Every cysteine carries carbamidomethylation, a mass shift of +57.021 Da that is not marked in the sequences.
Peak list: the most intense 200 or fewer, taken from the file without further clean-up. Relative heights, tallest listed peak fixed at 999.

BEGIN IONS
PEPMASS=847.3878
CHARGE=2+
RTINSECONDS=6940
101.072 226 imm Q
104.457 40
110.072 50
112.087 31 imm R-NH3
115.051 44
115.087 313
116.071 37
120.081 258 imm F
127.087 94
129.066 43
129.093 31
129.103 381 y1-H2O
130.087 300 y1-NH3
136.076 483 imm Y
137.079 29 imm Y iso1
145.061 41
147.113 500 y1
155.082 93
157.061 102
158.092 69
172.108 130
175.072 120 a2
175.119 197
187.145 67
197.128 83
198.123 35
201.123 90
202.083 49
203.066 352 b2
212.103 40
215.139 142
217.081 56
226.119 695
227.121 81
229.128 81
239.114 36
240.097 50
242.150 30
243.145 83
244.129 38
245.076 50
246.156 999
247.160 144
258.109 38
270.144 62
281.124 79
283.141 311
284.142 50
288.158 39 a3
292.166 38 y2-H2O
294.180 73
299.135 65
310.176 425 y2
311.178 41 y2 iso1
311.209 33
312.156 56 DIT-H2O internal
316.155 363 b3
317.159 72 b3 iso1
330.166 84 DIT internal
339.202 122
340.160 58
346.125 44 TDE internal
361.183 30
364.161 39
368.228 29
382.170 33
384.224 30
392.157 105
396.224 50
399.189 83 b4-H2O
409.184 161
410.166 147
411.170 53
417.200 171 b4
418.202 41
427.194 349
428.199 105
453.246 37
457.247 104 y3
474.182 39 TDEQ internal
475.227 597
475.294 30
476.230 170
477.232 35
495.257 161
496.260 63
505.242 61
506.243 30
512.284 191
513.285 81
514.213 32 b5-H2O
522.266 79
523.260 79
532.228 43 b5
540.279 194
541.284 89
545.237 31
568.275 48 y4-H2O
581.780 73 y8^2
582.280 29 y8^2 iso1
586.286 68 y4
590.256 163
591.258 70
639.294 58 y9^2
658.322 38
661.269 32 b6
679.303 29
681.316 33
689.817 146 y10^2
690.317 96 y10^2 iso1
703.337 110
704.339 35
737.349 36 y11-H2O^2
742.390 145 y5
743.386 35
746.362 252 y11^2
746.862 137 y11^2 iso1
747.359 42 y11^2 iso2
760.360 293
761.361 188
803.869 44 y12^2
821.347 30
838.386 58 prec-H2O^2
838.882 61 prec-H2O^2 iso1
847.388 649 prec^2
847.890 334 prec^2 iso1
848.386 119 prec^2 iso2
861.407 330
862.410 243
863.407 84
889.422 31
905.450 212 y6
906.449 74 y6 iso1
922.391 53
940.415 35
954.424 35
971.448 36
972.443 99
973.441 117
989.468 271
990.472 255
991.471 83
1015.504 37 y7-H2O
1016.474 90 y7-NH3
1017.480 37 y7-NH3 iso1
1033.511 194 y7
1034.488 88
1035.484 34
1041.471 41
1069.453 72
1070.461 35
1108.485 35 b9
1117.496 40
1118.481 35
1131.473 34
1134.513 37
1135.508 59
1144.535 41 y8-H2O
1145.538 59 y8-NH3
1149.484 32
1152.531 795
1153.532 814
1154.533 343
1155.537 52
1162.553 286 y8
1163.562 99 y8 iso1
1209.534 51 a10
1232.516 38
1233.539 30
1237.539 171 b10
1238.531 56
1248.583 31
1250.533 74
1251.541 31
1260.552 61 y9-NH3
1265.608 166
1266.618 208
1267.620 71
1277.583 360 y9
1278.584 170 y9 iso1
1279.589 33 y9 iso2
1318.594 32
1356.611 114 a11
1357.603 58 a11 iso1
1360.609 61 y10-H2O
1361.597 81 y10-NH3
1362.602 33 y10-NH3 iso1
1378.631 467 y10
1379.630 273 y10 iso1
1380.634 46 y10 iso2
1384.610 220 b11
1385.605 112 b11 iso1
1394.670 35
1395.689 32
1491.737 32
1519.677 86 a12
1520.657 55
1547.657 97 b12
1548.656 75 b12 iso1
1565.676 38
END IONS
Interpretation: SDITDEQYREFYK - 99%
Elemental formula: C75H108N18O27 | Monoisotopic mass: 1692.7631 Da | Precursor mass error: -1.2 ppm | Matched intensity: 42% | Bond coverage: 12 of 12 | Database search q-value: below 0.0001 | Source protein: Chaperone protein HtpG (htpG, Q7WQ31) | Species: Bordetella bronchiseptica | Observed mass: 1692.761 Da | Order not fixed by the main ion series: none
Likely interfering peptide: SGGPQIYQTGLDGGDAR [z=2] - b2 145.061, y1 175.119, b3 202.083, y2 246.156, b4 299.135, y3 361.183, y4 418.202, b5 427.194, y5 475.227, b6 540.279, y6 590.256, b7 703.337, y8 760.360, y9 861.407, b10 989.468, y11 1152.531, y12 1265.608

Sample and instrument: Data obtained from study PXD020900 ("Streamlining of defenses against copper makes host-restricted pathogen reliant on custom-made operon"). The sample was prepared from Bordetella bronchiseptica. The study examines how Bordetella species cope with copper excess. Bacteria grown in Stainer-Scholte medium with or without 2 mM CuSO4 were analysed by shotgun proteomics of soluble and insoluble fractions to find copper-induced proteins. Enzyme: trypsin. The spectra were recorded on Q Exactive.